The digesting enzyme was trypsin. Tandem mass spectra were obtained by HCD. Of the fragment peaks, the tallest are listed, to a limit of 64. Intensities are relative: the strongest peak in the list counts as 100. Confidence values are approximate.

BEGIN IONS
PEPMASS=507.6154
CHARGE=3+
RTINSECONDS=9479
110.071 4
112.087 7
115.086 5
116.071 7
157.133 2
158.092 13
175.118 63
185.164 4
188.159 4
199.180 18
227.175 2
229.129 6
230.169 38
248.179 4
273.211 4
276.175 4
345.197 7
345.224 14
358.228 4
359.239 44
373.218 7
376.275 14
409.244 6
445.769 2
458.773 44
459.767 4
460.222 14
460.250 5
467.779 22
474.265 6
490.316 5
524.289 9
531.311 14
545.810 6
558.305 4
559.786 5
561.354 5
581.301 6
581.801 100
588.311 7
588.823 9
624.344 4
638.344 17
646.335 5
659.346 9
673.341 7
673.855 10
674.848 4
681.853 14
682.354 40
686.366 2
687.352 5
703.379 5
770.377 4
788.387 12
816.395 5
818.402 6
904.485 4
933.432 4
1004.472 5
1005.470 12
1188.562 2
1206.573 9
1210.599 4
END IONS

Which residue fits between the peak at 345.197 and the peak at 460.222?
With a residue mass of 115.027, aspartate (D) matches the gap of 115.025.

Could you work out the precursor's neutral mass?
From (m/z − 1.00728) × 3 we get 1519.824 Da.

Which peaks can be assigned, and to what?
112.087 -> Imm-R-17, 158.092 -> y1-17, 175.118 -> y1, 229.129 -> y2-17, 230.169 -> cleaved tag, 345.197 -> b1, 359.239 -> y3, 409.244 -> b3^2+, 459.767 -> b4^2+, 460.222 -> b2, 474.265 -> y4, 524.289 -> b5^2+, 531.311 -> y7^2+, 581.801 -> b6^2+, 588.823 -> y8^2+, 638.344 -> b7^2+, 703.379 -> int. DK[TMT6plex]TE

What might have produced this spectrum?
[TMT6plex]-DDK[TMT6plex]TEDLAR
Confidence: firm, 99%
Likely interfering peptide: [TMT6plex]-QAEEEAAANK[TMT6plex], 3+, precursor 506.94. Ions: 376.275 -> y1, 490.316 -> y2, 558.305 -> b3, 561.354 -> y3, 687.352 -> b4, 816.395 -> b5